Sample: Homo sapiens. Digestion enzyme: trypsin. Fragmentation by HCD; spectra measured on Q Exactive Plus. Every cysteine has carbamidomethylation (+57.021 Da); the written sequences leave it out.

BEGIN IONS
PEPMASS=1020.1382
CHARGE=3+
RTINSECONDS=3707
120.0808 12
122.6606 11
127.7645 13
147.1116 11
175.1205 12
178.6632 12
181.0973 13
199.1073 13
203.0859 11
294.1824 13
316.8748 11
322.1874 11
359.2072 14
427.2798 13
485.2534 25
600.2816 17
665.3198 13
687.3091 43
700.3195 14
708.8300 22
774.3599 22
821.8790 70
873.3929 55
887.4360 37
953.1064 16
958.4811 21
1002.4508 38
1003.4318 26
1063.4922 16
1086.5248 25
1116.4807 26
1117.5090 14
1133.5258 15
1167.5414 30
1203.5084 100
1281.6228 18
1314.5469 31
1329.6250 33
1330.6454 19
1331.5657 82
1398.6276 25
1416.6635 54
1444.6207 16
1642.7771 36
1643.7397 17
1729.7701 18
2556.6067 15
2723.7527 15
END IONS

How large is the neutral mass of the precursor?
By the relation M = (m/z − 1.00728) × 3, M is 3057.393 Da.

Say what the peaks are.
y1 +R (175.1205); y2 +F (322.1874); y3 +Y (485.2534); y4 +D (600.2816); y5 +S (687.3091); y6 +W (873.3929); y7 +E (1002.4508); y8 +N (1116.4807); y9 +S (1203.5084); y10 +Q (1331.5657); y11 +L (1444.6207); y13 +PT (1642.7771); y13^2 (821.8790); y14 +S (1729.7701); b2 +AM (203.0859); b7 (774.3599); b8 +I (887.4360); b9 +A (958.4811); b10 +Q (1086.5248); b12 +NE (1329.6250); b12^2 (665.3198); b13 +S (1416.6635); b13^2 (708.8300); y10-NH3 (1314.5469); b13-H2O (1398.6276); b13-NH3^2 (700.3195); int. PT-H2O (181.0973); int. PT (199.1073); imm(F) (120.0808)

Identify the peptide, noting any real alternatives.
AMSALYHIAQNESPTLQSNEWSDYFR
Confidence in the match: very high

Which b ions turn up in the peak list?
b2, b7, b8, b9, b10, b12 and b13.

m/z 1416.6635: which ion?
m/z 1416.6635 represents b13, namely the first 13 residues (AMSALYHIAQNES), charge 1+.

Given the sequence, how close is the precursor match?
Against the calculated m/z of 1020.1382, the error is 0.0 ppm.

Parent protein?
Serine/threonine-protein kinase TAO1 (TAOK1, Q7L7X3), residues 230 to 255.